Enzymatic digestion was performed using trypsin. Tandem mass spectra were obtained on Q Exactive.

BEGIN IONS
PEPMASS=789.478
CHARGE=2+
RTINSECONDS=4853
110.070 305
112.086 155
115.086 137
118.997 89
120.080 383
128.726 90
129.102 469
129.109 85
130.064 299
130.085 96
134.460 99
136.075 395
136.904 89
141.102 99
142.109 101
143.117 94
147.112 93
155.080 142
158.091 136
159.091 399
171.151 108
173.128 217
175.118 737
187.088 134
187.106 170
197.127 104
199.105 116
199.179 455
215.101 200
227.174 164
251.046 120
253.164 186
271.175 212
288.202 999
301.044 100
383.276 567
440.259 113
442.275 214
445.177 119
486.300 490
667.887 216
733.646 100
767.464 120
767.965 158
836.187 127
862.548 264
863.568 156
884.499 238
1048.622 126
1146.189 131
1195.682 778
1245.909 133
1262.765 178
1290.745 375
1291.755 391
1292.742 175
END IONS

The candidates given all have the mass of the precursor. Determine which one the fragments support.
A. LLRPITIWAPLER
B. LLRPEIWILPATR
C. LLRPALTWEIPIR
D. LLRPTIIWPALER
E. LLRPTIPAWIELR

Which one? E, LLRPTIPAWIELR.

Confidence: confident, 99%
Peak annotations: {"y_2": 288.20, "y_10": 1195.68, "y_1": 175.12, "b_3": 383.28, "a_2": 199.18, "imm. W": 159.09, "b_11 M+1": 1291.76, "b_11": 1290.75, "b_8": 862.55, "y_7": 884.50, "y_11-NH3²⁺": 667.89, "y_2-NH3": 271.18, "b_2": 227.17, "imm. R-NH3": 112.09, "y_1-NH3": 158.09, "b_9": 1048.62, "int PT": 199.11}